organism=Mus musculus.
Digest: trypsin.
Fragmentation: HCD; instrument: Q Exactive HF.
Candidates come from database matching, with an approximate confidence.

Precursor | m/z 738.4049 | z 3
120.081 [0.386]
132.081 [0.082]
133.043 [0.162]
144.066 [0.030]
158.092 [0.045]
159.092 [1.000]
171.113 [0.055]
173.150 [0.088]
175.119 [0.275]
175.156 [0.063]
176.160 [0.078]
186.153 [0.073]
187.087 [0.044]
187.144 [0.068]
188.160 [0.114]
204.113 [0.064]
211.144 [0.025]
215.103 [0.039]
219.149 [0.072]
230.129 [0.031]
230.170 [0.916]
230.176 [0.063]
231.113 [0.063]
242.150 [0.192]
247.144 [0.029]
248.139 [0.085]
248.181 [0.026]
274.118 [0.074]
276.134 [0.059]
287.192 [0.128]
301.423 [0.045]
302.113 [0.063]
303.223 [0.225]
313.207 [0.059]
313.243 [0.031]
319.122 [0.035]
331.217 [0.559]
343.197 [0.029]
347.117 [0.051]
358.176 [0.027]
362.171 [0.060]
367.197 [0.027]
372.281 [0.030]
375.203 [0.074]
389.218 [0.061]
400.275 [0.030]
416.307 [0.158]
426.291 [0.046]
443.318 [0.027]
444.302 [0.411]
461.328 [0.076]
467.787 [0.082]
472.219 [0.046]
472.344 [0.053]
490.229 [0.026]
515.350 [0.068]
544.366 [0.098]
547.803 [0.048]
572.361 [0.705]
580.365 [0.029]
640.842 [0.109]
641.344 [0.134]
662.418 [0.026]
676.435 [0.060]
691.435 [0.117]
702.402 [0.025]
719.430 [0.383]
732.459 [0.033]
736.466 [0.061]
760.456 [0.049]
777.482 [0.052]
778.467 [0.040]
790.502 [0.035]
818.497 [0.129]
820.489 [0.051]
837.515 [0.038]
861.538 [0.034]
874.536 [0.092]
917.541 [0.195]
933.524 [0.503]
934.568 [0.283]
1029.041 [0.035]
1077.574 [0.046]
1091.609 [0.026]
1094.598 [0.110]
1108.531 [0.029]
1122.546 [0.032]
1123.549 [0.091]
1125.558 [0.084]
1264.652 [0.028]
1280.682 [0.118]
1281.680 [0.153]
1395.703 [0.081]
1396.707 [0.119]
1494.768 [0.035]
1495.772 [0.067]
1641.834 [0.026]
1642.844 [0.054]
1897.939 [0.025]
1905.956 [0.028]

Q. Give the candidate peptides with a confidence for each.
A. [+229.1629]-TIQFVDWC[+57.0215]PTGFK[+229.1629]VG
Certainty: secure, 99%

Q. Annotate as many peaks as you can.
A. imm F at 120.081, imm C(cam) at 133.043, imm W at 159.092, internal VD at 215.103, internal FV-CO at 219.149, cleaved tag at 230.170, internal IQ at 242.150, internal FV at 247.144, internal QF-CO at 248.139, internal DW-CO at 274.118, internal QF at 276.134, internal DW at 302.113, a1 at 303.223, internal WC[+57.0215]-CO at 319.122, b1 at 331.217, internal WC[+57.0215] at 347.117, internal FVD at 362.171, internal QFV at 375.203, internal IQF at 389.218, a2 at 416.307, b2-H2O at 426.291, b2 at 444.302, y7^2 at 467.787, internal QFVD at 490.229, y3-NH3 at 515.350, a3 at 544.366, y8^2 at 547.803, b3 at 572.361, y9^2 at 640.842, y9^2 13C at 641.344, y4-NH3 at 662.418, a4 at 691.435, b4-NH3 at 702.402, b4 at 719.430, y5 at 736.466, internal PTGFK[+229.1629] at 760.456, a5 at 790.502, b5 at 818.497, y6-NH3 at 820.489, y6 at 837.515, y7-NH3 at 917.541, b6 at 933.524, y7 at 934.568, y8-NH3 at 1077.574, y8 at 1094.598, y9 at 1280.682, y9 13C at 1281.680, y10 at 1395.703, y10 13C at 1396.707, y11 at 1494.768, y12 at 1641.834

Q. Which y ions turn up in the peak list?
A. y5, y6, y7, y8, y9, y10, y11 and y12.